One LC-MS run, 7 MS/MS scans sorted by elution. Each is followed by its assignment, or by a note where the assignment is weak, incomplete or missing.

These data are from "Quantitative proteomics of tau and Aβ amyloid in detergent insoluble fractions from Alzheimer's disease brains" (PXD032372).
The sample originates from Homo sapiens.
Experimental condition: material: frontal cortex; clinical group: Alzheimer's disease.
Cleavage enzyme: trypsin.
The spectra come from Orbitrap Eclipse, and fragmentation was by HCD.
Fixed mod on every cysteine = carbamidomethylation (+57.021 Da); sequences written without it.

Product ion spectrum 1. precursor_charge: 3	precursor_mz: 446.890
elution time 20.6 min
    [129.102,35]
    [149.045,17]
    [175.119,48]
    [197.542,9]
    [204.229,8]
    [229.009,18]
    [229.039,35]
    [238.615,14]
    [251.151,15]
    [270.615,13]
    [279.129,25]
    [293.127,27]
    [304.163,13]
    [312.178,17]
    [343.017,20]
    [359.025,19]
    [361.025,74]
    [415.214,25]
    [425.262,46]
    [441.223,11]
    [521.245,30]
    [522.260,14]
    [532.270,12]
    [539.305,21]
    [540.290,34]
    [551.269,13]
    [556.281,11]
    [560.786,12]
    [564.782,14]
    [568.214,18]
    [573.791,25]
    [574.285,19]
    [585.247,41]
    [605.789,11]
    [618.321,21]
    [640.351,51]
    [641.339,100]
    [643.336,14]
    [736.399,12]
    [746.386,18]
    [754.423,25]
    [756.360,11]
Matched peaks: 175.119: y1+ +R, 312.178: y2+ +H, 425.262: y3+ +L, 540.290: y4+ +N[Deamidated], 641.339: y5+ +T, 754.423: y6+ +L, 532.270: y9++ +GDH, 605.789: y10++ +M[Oxidation], 585.247: b5+, 293.127: b5++, 573.791: y10-CH4SO++, 521.245: b5-CH4SO+
Peptide call: KM[Oxidation]GDHLTN[Deamidated]LHR
Estimated confidence: very strong, 98%
Lower-ranked matches: none
Monoisotopic mass: 1337.6510 Da
Backbone bonds with an ion: 8 of 10

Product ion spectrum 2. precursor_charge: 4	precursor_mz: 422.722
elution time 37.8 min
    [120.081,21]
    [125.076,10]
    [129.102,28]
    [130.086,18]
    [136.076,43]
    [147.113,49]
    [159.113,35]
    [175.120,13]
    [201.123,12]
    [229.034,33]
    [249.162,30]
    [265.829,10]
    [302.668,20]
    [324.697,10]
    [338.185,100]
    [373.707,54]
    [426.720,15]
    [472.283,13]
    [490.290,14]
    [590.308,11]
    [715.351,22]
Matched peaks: 175.120: y1+ +R, 338.185: y2+ +Y, 715.351: y5+ +VYD, 490.290: b4+, 302.668: b5++ +N, 373.707: b7++ +AA, 120.081: b2-NH3++, 472.283: b4-H2O+, 590.308: int PHNAAV, 136.076: imm. Y
Peptide call: RVPHNAAVQVYDYR
Estimated confidence: strong, 90%
Lower-ranked matches: none
Monoisotopic mass: 1686.8590 Da
Backbone bonds with an ion: 6 of 13
Peptide ends: one end was not made by the enzyme

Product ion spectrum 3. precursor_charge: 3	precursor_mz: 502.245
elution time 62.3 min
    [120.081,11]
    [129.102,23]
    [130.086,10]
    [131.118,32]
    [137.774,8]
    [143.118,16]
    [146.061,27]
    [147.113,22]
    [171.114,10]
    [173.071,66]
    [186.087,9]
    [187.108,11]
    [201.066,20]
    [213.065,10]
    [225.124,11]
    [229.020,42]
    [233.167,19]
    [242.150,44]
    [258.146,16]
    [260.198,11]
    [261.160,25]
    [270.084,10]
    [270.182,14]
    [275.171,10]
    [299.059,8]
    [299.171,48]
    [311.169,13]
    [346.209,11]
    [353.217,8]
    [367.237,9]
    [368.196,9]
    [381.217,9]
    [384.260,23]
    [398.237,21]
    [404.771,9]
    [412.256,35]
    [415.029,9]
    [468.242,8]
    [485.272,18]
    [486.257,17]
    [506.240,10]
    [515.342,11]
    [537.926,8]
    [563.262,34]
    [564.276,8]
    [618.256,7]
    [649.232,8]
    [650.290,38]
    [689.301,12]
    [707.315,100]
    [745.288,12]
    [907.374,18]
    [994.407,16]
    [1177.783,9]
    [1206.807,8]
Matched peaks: 147.113: y1+ +K, 275.171: y2+ +Q, 346.209: y3+ +A, 506.240: y4+ +C, 563.262: y5+ +G, 242.150: b2+ +LQ, 299.171: b3+ +G, 398.237: b4+ +V, 129.102: y1-H2O+, 130.086: y1-NH3+, 258.146: y2-NH3+, 225.124: b2-NH3+, 381.217: b4-NH3+
Peptide call: LQGVVSWGDGCAQK
Estimated confidence: very strong, 99%
Lower-ranked matches: none
Monoisotopic mass: 1503.7140 Da
Backbone bonds with an ion: 8 of 13
Peptide ends: one end was not made by the enzyme

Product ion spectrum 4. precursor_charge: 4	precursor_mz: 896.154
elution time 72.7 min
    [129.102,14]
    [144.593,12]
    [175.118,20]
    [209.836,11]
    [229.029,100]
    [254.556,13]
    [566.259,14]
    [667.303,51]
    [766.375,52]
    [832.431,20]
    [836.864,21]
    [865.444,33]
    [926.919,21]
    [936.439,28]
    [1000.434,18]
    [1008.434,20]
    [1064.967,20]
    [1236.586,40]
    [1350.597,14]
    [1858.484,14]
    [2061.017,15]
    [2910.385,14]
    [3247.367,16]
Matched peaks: 175.118: y1+ +R, 566.259: y4+ +FED, 667.303: y5+ +T, 766.375: y6+ +V, 865.444: y7+ +V, 1236.586: y12+, 836.864: b14-H2O++, 1000.434: b17-NH3++
Peptide call: EPPWLARPCHGNCDPTQQEAGGGEAVVTFEDR with an M+1 precursor
Estimated confidence: weak, 50%
Lower-ranked matches: none of these - weak, 50%

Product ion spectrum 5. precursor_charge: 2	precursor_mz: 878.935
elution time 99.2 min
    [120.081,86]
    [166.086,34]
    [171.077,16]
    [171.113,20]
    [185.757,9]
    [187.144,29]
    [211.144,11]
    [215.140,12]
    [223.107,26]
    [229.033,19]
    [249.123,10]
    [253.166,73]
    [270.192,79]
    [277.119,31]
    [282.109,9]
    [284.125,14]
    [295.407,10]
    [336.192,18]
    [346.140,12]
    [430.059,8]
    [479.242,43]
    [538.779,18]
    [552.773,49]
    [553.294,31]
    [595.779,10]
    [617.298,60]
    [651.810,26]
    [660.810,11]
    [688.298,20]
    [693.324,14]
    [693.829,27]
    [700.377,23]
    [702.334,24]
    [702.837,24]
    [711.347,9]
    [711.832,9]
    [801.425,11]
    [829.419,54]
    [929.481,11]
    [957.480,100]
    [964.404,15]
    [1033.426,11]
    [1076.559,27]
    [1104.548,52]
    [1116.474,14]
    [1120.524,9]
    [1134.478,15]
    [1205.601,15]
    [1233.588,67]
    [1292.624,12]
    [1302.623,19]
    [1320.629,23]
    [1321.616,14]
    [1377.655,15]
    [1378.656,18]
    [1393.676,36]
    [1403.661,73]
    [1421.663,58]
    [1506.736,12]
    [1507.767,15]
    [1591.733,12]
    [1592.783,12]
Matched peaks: 166.086: y1+ +F, 223.107: y2+ +G, 336.192: y3+ +I, 270.192: b2+ +IR, 700.377: b6+, 829.419: b7+ +E, 957.480: b8+ +Q, 479.242: b8++, 1104.548: b9+ +F, 552.773: b9++, 1233.588: b10+ +E, 617.298: b10++, 1320.629: b11+ +S, 660.810: b11++, 1421.663: b12+ +T, 711.347: b12++, 253.166: b2-NH3+, 1302.623: b11-H2O+, 651.810: b11-H2O++, 1403.661: b12-H2O+, 702.334: b12-H2O++, 801.425: a7+, 929.481: a8+, 1205.601: a10+, 1292.624: a11+, 1393.676: a12+, 171.113: int IG, 187.144: int TI-CO, 215.140: int TI, 249.123: int EF-CO, 277.119: int EF, 284.125: int PGE, 688.298: int PGEFEQ, 120.081: imm. F, 702.837: b12-H2O++ isotope
Peptide call: IRPGEFEQFESTIGF
Estimated confidence: very strong, 99%
Lower-ranked matches: none
Monoisotopic mass: 1755.8468 Da
Backbone bonds with an ion: 10 of 14
Peptide ends: one end was not made by the enzyme

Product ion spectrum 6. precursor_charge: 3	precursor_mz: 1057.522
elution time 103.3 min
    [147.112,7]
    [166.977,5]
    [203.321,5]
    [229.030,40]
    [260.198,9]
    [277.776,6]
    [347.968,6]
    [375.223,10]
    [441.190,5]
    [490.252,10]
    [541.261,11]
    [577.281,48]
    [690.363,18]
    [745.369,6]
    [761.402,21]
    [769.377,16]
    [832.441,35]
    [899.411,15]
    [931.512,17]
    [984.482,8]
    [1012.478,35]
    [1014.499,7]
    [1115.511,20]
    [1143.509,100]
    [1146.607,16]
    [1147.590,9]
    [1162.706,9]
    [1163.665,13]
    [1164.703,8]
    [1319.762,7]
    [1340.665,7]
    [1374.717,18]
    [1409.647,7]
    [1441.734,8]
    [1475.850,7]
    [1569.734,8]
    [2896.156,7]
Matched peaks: 147.112: y1+ +K, 260.198: y2+ +L, 375.223: y3+ +D, 490.252: y4+ +N[Deamidated], 577.281: y5+ +S, 690.363: y6+ +I, 761.402: y7+ +A, 832.441: y8+ +A, 931.512: y9+ +V, 1146.607: y11+ +SQ, 1374.717: y13+ +DL, 1012.478: b10+, 1143.509: b11+ +M, 1569.734: b15+, 441.190: b9-H2O++, 984.482: a10+, 1115.511: a11+, 541.261: int PSLEN
Peptide call: RSYSSSSGSLMPSLENLDLSQVAAISN[Deamidated]DLK
Estimated confidence: strong, 90%
Lower-ranked matches: none
Monoisotopic mass: 3169.5449 Da
Backbone bonds with an ion: 14 of 29

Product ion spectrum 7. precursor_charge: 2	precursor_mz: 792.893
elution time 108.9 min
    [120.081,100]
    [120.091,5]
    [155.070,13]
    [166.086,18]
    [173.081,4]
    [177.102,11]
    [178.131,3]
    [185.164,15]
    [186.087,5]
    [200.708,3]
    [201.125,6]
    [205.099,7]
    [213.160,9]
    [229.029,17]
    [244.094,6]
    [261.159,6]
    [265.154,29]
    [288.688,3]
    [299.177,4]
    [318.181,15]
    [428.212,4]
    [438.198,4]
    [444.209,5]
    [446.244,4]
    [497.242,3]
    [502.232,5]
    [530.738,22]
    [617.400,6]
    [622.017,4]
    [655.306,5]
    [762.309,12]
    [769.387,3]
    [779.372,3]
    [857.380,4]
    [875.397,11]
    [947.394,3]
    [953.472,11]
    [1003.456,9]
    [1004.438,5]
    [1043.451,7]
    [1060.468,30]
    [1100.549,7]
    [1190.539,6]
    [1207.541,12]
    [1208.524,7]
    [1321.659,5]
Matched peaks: 166.086: y1+ +F, 265.154: y2+ +V, 201.125: b2+ +LS, 444.209: b4+ +DQ, 762.309: b7+ +CTG, 875.397: b8+ +L, 1003.456: b9+ +Q, 1060.468: b10+ +G, 1207.541: b11+ +F, 857.380: b8-H2O+, 1043.451: b10-NH3+, 177.102: int GF-CO, 185.164: int LV-CO, 186.087: int QG, 205.099: int GF, 213.160: int LV, 244.094: int DQ, 261.159: int FL, 318.181: int GFL, 120.081: imm. F
Peptide call: LSDQCTGLQGFLVF
Estimated confidence: very strong, 99%
Lower-ranked matches: none
Monoisotopic mass: 1583.7654 Da
Backbone bonds with an ion: 9 of 13
Peptide ends: one end was not made by the enzyme